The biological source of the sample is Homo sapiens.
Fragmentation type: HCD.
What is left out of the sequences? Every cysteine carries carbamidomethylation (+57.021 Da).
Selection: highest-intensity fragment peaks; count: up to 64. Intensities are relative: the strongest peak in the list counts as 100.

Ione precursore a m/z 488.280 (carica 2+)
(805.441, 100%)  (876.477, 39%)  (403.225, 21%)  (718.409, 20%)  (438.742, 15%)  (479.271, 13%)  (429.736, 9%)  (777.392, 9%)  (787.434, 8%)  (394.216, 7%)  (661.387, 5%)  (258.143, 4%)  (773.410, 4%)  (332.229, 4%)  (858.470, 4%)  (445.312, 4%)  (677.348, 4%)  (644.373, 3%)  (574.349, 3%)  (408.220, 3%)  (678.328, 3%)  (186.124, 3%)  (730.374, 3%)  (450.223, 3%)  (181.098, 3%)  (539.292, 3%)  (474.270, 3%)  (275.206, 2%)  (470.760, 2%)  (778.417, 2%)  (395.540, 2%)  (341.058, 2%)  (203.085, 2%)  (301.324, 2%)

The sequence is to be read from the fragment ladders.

Precursor at m/z 488.280 and 2+, hence neutral mass 974.545 Da.

y series | from C-terminus | start H2O + H+ (19.018):
y2 275.206: +256.188 = tentatively K + K
y3 332.229: +57.023 = G
y4 445.312: +113.083 = L/I
y5 574.349: +129.037 = E
y6 661.387: +87.038 = S
y7 718.409: +57.022 = G
y8 805.441: +87.032 = S
y9 876.477: +71.036 = A
From: last y ion; to: whole peptide (MH+); difference: 99.08 = V

What the steps support is VASGSELG[256.188]; they leave the rest open. Each L may be isoleucine.

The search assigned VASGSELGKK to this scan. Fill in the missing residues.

The gap of 256.188 is KK, calculated 256.190.
Its calculated mass is 974.540 Da, and the precursor gives 974.545.

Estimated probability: 99%
Peak assignments:
y2 275.206
y3 332.229
y4 445.312
y5 574.349
y6 661.387
y7 718.409
y8 805.441
y8++ 403.225
y9 876.477
y9++ 438.742
b3 258.143
y8-H2O 787.434
y8-H2O++ 394.216
y9-H2O 858.470
y9-H2O++ 429.736
precursor-H2O++ 479.271
int GK 186.124